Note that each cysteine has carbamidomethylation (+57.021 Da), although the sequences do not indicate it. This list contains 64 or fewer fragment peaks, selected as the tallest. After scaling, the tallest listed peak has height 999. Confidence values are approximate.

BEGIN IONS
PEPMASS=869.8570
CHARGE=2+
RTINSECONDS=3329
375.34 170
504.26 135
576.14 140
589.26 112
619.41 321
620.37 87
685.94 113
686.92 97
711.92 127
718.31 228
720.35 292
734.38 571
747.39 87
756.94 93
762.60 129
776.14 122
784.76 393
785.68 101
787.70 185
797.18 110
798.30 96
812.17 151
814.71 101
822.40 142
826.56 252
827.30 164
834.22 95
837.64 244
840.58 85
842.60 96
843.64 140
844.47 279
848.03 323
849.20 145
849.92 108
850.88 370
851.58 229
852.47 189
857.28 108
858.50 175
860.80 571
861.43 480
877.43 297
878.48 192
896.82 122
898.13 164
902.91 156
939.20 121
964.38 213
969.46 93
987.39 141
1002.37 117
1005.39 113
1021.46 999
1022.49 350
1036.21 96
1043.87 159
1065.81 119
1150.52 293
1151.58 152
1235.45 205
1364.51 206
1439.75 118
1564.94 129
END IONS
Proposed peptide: AVECEEGSE(+14.02)DDESLR, 0.90
Chemical formula: C67H107N19O33S | Intensity explained: 48% | Backbone bonds with an ion: 10 of 14 | Protein: Cleavage and polyadenylation specificity factor subunit 3 (Cpsf3, Q9QXK7) | Organism: Mus musculus | Precursor neutral mass: 1737.699 Da | Residues the ladder does not order: A1-V2, C4-E5, S13-R15
Annotation: 1021.46 -> y9, 734.38 -> y6, 860.80 -> prec-H2O^2, 784.76 -> y13^2, 1022.49 -> y9+i, 619.41 -> y5, 877.43 -> y7, 1150.52 -> y10, 720.35 -> y12^2, 718.31 -> b6, 964.38 -> y8, 1364.51 -> b12, 1235.45 -> b11, 878.48 -> y7+i, 375.34 -> y3, 1151.58 -> y10+i, 987.39 -> b9-H2O, 504.26 -> y4, 1005.39 -> b9, 589.26 -> b5, 620.37 -> y5+i

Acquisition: Sampled organism(s): Mus musculus. Sample conditions: material: brain HA immunoprecipitate, HA-MOP gel band; genotype: HA-MOP knock-in (HA-tagged Oprm1); treatment: fentanyl; dose: 300 µg/kg i.p; time: 15 min; extract: anti-HA immunoprecipitation, in-gel tryptic digest. Digestion protease: trypsin. How were the spectra acquired? On LTQ Orbitrap Velos, using CID. The fragment scans are low resolution (about ±0.5 m/z).